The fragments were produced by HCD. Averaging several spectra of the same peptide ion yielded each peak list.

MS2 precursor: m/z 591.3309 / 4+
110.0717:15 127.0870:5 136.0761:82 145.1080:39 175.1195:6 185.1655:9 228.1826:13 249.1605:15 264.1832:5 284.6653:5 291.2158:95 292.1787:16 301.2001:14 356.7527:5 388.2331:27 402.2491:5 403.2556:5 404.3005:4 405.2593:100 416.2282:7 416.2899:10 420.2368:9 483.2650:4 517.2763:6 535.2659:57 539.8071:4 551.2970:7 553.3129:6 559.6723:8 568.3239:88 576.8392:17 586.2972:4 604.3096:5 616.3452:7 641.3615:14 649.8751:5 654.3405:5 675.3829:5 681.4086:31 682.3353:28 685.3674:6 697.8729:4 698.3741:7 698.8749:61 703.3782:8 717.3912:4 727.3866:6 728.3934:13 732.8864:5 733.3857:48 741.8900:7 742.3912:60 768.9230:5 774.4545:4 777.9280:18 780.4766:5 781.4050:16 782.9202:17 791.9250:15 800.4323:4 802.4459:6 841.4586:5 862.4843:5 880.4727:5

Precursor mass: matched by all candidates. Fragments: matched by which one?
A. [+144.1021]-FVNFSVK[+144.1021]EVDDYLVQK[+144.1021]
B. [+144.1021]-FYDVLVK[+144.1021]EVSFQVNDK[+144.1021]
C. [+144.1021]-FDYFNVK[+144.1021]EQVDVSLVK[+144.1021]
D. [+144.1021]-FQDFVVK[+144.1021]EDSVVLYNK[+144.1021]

Choice D, [+144.1021]-FQDFVVK[+144.1021]EDSVVLYNK[+144.1021].

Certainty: 99%
Interpreted peaks: 136.0761 (Y immonium), 145.1080 (cleaved tag), 264.1832 (a1), 284.6653 (y3 2+), 291.2158 (y1), 292.1787 (b1), 388.2331 (y2-NH3), 402.2491 (internal K[+144.1021]E), 405.2593 (y2), 420.2368 (b2), 517.2763 (internal K[+144.1021]ED), 535.2659 (b3), 551.2970 (y3-NH3), 568.3239 (y3), 576.8392 (b7 2+), 604.3096 (internal K[+144.1021]EDS), 616.3452 (internal VK[+144.1021]ED), 641.3615 (b8 2+), 654.3405 (a4), 681.4086 (y4), 682.3353 (b4), 698.8749 (b9 2+), 733.3857 (b10-H2O 2+), 742.3912 (b10 2+), 780.4766 (y5), 781.4050 (b5), 782.9202 (b11-H2O 2+), 791.9250 (b11 2+), 841.4586 (b12 2+), 880.4727 (b6)